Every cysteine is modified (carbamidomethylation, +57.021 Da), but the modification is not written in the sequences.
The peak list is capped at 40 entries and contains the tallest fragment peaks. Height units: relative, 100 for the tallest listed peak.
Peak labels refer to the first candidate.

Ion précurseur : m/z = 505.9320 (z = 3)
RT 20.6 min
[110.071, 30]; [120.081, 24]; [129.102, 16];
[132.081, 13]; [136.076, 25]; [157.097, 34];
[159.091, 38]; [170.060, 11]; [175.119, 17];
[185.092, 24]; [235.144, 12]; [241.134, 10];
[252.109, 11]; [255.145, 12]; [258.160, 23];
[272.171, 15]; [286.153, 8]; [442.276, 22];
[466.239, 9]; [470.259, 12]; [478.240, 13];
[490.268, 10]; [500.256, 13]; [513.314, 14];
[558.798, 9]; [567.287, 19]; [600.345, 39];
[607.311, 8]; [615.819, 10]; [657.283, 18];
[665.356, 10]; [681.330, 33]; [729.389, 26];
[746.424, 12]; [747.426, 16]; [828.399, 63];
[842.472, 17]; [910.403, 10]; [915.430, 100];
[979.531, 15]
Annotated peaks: [(600.345, "y6+"), (159.091, "immonium W"), (110.071, "immonium H"), (729.389, "y7+"), (258.160, "a2+"), (442.276, "y4+"), (657.283, "b5-NH3+"), (842.472, "y8+"), (175.119, "y1+"), (979.531, "y9+"), (272.171, "y2+"), (513.314, "y5+"), (500.256, "prec-NH3+++"), (255.145, "y2-NH3+"), (252.109, "NH internal"), (615.819, "y11++"), (665.356, "y12++"), (490.268, "y9++"), (558.798, "y10++"), (286.153, "b2+"), (607.311, "y11-NH3++")]
What it could be: {"WVNHHLESAGIPR": 0.99}
Share of listed intensity explained: 45%
Protein: Plastin-2 (NEZAVI_LOCUS3839, A0A9P0EFZ8)

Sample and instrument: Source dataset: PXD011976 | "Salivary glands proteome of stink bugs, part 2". Sampled organism(s): Nezara viridula. Salivary gland proteomes of two phytophagous stink bugs, the invasive brown marmorated stink bug and the native southern green stink bug, were characterised by LC-MS/MS to compare salivary protein functions relevant to plant-insect interactions. This part of the dataset holds the southern green stink bug sample. Conditions of this sample: material: salivary glands; sex and stage: mature female; extract: soluble protein extract, trypsin digest. The proteins were cleaved with trypsin. Data acquired on Q Exactive Plus.